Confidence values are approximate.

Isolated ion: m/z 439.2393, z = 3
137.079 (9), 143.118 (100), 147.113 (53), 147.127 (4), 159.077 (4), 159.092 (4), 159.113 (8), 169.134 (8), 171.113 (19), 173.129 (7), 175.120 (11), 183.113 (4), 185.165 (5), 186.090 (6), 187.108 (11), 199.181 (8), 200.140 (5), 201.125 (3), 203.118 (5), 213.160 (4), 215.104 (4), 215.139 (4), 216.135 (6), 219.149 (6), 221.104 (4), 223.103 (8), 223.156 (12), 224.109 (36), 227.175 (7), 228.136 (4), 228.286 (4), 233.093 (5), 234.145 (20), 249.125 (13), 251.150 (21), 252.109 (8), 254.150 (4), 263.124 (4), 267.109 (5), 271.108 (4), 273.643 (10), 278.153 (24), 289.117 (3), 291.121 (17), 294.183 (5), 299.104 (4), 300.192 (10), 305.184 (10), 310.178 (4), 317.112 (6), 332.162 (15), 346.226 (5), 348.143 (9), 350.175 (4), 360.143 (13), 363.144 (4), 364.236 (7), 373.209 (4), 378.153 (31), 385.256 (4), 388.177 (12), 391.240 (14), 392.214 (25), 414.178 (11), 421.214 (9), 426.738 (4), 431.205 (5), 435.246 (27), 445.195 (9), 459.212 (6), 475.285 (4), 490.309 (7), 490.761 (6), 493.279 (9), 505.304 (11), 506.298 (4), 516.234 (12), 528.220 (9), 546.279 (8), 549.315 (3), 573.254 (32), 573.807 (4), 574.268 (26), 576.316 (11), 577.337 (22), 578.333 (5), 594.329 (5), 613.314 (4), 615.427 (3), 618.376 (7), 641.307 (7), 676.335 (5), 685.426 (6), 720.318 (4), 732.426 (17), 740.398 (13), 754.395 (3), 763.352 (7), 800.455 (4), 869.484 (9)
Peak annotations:
147.113: y1
234.145: y2
305.184: y3
392.214: y4
505.304: y5
732.426: y7
869.484: y8
435.246: y8(2+)
171.113: b2
216.135: y2-H2O
490.761: y9-H2O(2+)
143.118: a2
414.178: internal FEH
528.220: internal FEHN
Proposed peptide: AVFEHNLLSASK
P(correct): 99%
Theoretical neutral mass: 1314.6932 Da
Error: +2.2 ppm
Bonds covered: 8 of 11
Protein: COP9 signalosome complex subunit 4 (A0A8R2R4I3)
Position in protein: 306-317
Protein's organism: Bombyx mori
Residues whose order the peaks leave open: A1-V2, F3-E4, N6-L7

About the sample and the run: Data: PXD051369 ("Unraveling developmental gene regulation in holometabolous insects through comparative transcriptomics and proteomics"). Derived from Bombyx mori. Recorded for this sample: material: whole animal; time: egg, freshly laid (white); stage: egg. Cleavage enzyme: trypsin. Peptides were fragmented with HCD and the spectra were recorded on Orbitrap Exploris 480.